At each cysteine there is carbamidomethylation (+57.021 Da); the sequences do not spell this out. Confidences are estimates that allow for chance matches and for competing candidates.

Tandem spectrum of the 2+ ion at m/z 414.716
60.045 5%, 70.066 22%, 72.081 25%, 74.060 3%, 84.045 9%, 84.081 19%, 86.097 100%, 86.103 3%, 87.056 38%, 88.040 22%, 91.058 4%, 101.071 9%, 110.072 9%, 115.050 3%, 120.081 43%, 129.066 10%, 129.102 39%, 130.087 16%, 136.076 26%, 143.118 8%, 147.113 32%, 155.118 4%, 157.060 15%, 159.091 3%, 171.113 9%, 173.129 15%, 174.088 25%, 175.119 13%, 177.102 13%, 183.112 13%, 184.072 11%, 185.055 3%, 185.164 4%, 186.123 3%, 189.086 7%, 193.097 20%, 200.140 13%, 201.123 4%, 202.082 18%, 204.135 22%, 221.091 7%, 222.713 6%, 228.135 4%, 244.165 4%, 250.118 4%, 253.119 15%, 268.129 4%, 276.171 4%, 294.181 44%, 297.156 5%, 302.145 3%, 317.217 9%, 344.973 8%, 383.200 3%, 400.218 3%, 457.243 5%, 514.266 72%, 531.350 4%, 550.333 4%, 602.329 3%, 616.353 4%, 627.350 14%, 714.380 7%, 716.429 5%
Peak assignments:
S immonium 60.045
K-NH3 immonium 84.081
L/I immonium 86.097
a1 87.056
F immonium 120.081
y1-H2O 129.102
y1-NH3 130.087
Y immonium 136.076
internal IG-CO 143.118
y1 147.113
internal IG 171.113
internal SI-CO 173.129
a2 174.088
internal SI-H2O 183.112
b2-H2O 184.072
b2-NH3 185.055
internal GY-CO 193.097
internal SI 201.123
b2 202.082
internal GY 221.091
y2-H2O 276.171
y2 294.181
b3-H2O 297.156
y3 457.243
y4 514.266
y5 627.350
y6 714.380
Putative peptide: NSIGYFK - near certain, 99%
Calculated monoisotopic mass: 827.4178 Da
Order not shown by the fragments: none

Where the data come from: organism=Verticillium dahliae JR2. Experimental condition: strain: JR2; material: mycelium; medium: simulated xylem medium; time: 2 days; extract: GFP pull-down eluate. The protease here was trypsin. Run on Q Exactive HF. The peak lists were processed by MaxQuant, which moves fragments of known charge to their 1+ m/z.